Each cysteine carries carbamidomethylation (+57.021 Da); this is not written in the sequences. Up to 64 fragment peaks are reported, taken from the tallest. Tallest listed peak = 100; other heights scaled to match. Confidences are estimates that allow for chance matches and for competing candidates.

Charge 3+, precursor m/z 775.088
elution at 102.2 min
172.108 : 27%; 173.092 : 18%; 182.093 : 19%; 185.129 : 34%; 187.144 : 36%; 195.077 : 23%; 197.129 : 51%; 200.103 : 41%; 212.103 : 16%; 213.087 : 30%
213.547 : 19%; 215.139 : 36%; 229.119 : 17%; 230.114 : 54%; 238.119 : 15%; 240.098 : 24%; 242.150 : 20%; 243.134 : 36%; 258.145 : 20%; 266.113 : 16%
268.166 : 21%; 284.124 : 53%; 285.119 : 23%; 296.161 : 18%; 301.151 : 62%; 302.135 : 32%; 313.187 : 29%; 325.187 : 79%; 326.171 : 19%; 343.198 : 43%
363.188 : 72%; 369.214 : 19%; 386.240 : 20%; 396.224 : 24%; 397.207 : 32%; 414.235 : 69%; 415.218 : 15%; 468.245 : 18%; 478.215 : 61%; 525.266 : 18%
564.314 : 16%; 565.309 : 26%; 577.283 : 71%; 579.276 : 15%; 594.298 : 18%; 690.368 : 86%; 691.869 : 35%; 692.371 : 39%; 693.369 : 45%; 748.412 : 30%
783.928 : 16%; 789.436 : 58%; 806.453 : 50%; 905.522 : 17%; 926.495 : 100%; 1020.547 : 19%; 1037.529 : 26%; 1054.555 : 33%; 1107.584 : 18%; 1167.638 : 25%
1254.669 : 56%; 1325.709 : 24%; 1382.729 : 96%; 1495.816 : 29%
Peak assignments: 172.11 -> QA-CO internal | 173.09 -> y3-H2O++ | 185.13 -> AI internal | 187.14 -> a2 | 197.13 -> b2-H2O | 200.10 -> QA internal | 212.10 -> TQ-H2O internal | 215.14 -> b2 | 230.11 -> TQ internal | 242.15 -> LQ internal | 243.13 -> IE internal | 258.15 -> y2-H2O | 284.12 -> ETA-H2O internal | 301.15 -> TQA internal | 302.14 -> ETA internal | 313.19 -> QAI internal | 325.19 -> b3-H2O | 326.17 -> b3-NH3 | 343.20 -> b3 | 363.19 -> y3 | 386.24 -> a4 | 396.22 -> b4-H2O | 397.21 -> b4-NH3 | 414.24 -> b4 | 415.22 -> AIET internal | 478.22 -> y4 | 577.28 -> y5 | 690.37 -> y6 | 691.87 -> y13++ | 692.37 -> y13++ isotope | 748.41 -> y14++ | 783.93 -> y15++ | 789.44 -> y7 | 926.50 -> y8 | 1037.53 -> y9-NH3 | 1054.56 -> y9 | 1167.64 -> y10 | 1254.67 -> y11 | 1325.71 -> y12 | 1382.73 -> y13 | 1495.82 -> y14
Peptide call: LTQAIETALGASLQHVIVDSEK 0.99
PTMs: none | Calculated mass: 2322.2431 Da | Intensity explained: 77% | Bonds covered: 16 of 21

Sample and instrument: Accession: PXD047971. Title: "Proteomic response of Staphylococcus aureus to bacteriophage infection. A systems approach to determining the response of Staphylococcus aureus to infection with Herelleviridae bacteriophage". The sample under study is from Staphylococcus aureus. Sample details: strain: SA191REV (sequence type 239); material: cells; medium: LB. Protein digestion was performed with trypsin. Which instrument? Q Exactive HF.